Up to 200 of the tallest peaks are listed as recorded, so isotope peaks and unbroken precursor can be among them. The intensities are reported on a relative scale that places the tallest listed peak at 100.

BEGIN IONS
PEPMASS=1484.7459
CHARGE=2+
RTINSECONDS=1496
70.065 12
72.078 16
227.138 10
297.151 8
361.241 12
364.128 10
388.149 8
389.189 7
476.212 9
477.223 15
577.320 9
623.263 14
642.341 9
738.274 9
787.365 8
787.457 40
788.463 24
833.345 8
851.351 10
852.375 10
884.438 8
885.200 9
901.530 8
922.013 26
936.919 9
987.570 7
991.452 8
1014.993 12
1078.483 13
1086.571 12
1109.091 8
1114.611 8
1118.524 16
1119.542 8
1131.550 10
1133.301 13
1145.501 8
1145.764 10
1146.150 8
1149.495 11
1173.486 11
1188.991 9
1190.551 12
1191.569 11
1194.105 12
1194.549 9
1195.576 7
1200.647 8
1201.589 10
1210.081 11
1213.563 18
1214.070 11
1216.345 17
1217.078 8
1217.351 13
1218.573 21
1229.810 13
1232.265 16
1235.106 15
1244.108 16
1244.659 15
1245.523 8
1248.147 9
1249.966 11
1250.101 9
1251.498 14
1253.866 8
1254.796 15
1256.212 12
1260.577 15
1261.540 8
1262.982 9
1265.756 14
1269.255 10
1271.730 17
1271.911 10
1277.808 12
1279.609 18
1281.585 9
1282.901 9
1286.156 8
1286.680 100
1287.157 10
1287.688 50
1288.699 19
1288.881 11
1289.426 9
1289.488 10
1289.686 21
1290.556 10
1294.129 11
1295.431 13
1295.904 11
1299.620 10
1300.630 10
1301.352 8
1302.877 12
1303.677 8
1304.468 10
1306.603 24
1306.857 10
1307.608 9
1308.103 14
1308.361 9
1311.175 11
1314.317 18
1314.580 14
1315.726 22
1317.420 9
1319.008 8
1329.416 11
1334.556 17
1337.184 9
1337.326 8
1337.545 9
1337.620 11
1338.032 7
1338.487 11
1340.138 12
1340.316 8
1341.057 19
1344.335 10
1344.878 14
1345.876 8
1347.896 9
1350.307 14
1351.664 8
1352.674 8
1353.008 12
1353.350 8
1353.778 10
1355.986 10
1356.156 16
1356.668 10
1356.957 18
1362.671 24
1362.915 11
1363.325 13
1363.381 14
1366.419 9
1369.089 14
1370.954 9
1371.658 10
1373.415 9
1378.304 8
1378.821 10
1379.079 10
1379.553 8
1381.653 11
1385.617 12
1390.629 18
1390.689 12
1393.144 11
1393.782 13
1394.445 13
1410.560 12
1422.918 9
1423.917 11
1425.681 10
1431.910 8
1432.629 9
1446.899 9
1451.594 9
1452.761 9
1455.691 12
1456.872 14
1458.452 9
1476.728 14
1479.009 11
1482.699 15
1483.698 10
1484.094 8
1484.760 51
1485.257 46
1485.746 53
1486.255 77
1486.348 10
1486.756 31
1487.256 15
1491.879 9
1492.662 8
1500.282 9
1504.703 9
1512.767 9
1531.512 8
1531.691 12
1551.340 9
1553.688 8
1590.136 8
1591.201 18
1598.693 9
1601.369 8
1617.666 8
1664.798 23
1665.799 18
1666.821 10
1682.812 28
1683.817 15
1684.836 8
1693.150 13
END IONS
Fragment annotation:
- y3, 361.241
- y5, 577.320
- y7, 787.457
- y9, 987.570
- y12, 1286.680
- y21 2+, 1109.091
- y24 2+, 1303.677
- b5, 476.212
- b6, 623.263
- b8, 851.351
- b10, 1078.483
- b14, 1482.699
- b16, 1682.812
- b8-CH4SO, 787.365
- b8-H2O, 833.345
- b12-H2O, 1260.577
- b16-H2O, 1664.798
- imm P, 70.065
- y7 isotope, 788.463
- y12 isotope, 1287.688
- y12 2nd isotope, 1288.699
- b14 isotope, 1483.698
- b16-H2O isotope, 1665.799
- b16 isotope, 1683.817
Top hit: SGM[Oxidation]ALM[Oxidation]EVNLLSGFTVPSDSLPLSETLK - 0.90
Molecular formula: C129H214N30O45S2
Theoretical neutral mass: 2967.4821 Da
Precursor error: -1.6 ppm
Intensity explained: 18%
Bonds covered: 12 of 27
Precursor neutral mass: 2967.477 Da
Residues the ladder does not order: S1-A4, N9-L10, L11-F14, T15-V16, P17-D19, S20-L21, P22-L23, S24-E25, T26-K28

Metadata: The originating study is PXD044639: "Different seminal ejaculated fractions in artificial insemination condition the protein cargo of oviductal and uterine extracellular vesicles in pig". The sample is from Sus scrofa domesticus. Sample details: strain: Large White x Landrace crossbred sows; time: day 6 after onset of estrus or insemination; method: Agilent 6550 Q-TOF, reversed-phase C18, positive ESI, auto MS/MS. Digestion was done with trypsin. Acquired with CID fragmentation.